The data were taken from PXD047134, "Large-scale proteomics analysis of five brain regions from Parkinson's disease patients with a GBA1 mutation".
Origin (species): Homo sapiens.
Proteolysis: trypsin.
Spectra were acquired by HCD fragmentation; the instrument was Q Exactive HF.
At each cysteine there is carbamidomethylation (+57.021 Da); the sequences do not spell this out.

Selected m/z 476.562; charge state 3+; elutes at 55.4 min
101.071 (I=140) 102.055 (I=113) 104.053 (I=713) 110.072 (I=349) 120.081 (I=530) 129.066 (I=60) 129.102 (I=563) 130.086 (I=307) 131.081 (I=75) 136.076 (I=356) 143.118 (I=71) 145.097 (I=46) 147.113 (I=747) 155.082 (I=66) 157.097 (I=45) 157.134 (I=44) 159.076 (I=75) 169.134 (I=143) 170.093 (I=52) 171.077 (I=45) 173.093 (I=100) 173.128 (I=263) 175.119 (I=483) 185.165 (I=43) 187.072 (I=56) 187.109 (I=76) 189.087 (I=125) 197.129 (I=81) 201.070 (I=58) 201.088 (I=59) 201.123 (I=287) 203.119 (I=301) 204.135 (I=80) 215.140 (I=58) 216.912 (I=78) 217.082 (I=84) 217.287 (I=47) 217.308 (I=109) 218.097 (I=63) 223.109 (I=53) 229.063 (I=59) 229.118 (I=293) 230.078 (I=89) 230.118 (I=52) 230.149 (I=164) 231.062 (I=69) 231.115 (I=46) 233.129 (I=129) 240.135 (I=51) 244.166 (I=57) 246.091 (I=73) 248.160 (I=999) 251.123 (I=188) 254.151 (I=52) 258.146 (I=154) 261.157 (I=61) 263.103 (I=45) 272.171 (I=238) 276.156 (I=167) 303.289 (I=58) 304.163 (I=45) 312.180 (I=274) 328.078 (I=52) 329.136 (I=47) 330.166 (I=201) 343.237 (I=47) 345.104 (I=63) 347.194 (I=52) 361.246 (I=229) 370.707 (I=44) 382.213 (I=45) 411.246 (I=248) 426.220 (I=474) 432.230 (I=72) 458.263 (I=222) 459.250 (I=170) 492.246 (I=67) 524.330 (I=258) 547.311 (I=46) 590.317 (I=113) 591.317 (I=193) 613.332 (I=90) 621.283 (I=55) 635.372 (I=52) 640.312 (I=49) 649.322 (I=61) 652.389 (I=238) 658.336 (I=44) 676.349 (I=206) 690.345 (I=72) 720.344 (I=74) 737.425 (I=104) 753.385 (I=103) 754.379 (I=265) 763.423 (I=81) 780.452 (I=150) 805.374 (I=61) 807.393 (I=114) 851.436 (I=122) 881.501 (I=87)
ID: MNDDATQQLVHR, firm
Molecular formula: C57H94N20O21S
Theoretical neutral mass: 1426.6623 Da
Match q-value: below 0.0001
Species: Homo sapiens
Measured neutral mass: 1426.664 Da
Residues whose order the peaks leave open: M1-N2, D3-A5
Annotated peaks: y_1+ = 175.119; y_2+ = 312.180; y_3+ = 411.246; y_4+ = 524.330; y_5+ = 652.389; y_6+ = 780.452; y_7+ = 881.501; b_2+ = 246.091; y_6-NH3+ = 763.423; y_6-NH3++ = 382.213; y_11-NH3++ = 640.312; b_2-NH3+ = 229.063; a_2+ = 218.097; internal-NDD = 345.104; immonium Q = 101.071; immonium M = 104.053; immonium H = 110.072